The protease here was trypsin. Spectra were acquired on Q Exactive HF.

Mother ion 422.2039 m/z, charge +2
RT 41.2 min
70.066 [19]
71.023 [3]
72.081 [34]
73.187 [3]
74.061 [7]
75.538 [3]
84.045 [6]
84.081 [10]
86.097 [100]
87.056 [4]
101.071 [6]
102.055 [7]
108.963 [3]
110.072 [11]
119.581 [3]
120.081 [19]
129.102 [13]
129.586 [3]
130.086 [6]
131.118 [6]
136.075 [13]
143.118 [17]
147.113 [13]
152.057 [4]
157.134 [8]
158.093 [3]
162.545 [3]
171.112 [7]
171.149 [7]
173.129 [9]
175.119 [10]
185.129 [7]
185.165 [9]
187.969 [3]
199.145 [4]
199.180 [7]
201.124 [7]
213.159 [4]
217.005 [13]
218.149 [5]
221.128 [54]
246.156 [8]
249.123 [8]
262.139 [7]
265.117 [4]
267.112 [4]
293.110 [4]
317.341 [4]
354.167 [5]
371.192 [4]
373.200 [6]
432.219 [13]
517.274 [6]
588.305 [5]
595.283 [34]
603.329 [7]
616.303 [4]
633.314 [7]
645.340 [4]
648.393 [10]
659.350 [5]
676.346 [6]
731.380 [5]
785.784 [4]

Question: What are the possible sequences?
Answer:
#1 TFYGEAR 98%

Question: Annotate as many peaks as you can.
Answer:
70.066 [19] [none]
71.023 [3] [none]
72.081 [34] [none]
73.187 [3] [none]
74.061 [7] [a(1)]
75.538 [3] [none]
84.045 [6] [E-H2O immonium]
84.081 [10] [none]
86.097 [100] [none]
87.056 [4] [none]
101.071 [6] [none]
102.055 [7] [E immonium]
108.963 [3] [none]
110.072 [11] [none]
119.581 [3] [none]
120.081 [19] [F immonium]
129.102 [13] [none]
129.586 [3] [none]
130.086 [6] [none]
131.118 [6] [none]
136.075 [13] [Y immonium]
143.118 [17] [none]
147.113 [13] [none]
152.057 [4] [none]
157.134 [8] [none]
158.093 [3] [y(1)-NH3]
162.545 [3] [none]
171.112 [7] [none]
171.149 [7] [none]
173.129 [9] [none]
175.119 [10] [y(1)]
185.129 [7] [none]
185.165 [9] [none]
187.969 [3] [none]
199.145 [4] [none]
199.180 [7] [none]
201.124 [7] [none]
213.159 [4] [none]
217.005 [13] [none]
218.149 [5] [none]
221.128 [54] [a(2)]
246.156 [8] [y(2)]
249.123 [8] [b(2)]
262.139 [7] [none]
265.117 [4] [none]
267.112 [4] [none]
293.110 [4] [none]
317.341 [4] [none]
354.167 [5] [none]
371.192 [4] [none]
373.200 [6] [none]
432.219 [13] [y(4)]
517.274 [6] [none]
588.305 [5] [none]
595.283 [34] [y(5)]
603.329 [7] [none]
616.303 [4] [none]
633.314 [7] [none]
645.340 [4] [none]
648.393 [10] [none]
659.350 [5] [none]
676.346 [6] [none]
731.380 [5] [none]
785.784 [4] [none]

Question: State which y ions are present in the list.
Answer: y1, y2, y4 and y5.